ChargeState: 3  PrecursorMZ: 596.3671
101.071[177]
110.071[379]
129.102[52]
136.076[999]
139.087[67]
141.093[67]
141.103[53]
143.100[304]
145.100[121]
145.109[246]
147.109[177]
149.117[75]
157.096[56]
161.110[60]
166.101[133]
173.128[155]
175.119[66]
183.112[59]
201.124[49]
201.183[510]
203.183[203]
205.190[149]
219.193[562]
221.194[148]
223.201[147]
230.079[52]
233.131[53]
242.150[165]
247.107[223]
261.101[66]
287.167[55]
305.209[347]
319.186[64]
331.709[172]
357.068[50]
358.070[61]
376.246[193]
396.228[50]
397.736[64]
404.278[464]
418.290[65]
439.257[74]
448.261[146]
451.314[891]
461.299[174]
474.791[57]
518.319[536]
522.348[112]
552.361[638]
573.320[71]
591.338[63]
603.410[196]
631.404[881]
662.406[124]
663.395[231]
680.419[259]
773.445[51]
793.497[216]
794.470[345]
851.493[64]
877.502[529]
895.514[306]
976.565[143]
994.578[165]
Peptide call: [iTRAQ8plex]-VGGIYTVLQTK[iTRAQ8plex] - 50%; [iTRAQ8plex]-VGGIYTVIQTK[iTRAQ8plex] - 50%
Neutral mass: 1786.079 Da
Peak annotations (first sequence): 451.314 = y1, 552.361 = y2, 680.419 = y3, 793.497 = y4, 404.278 = b1, 461.299 = b2, 518.319 = b3, 631.404 = b4, 794.470 = b5, 895.514 = b6, 994.578 = b7, 662.406 = y3-H2O, 663.395 = y3-NH3, 331.709 = y3-H2O^2, 877.502 = b6-H2O, 976.565 = b7-H2O, 603.410 = a4, 173.128 = internal TV-CO, 183.112 = internal TV-H2O, 201.124 = internal TV, 242.150 = internal LQ, 101.071 = immonium Q, 136.076 = immonium Y, 305.209 = whole tag

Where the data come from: Proteins were subjected to digestion with trypsin. Instrument | Q Exactive.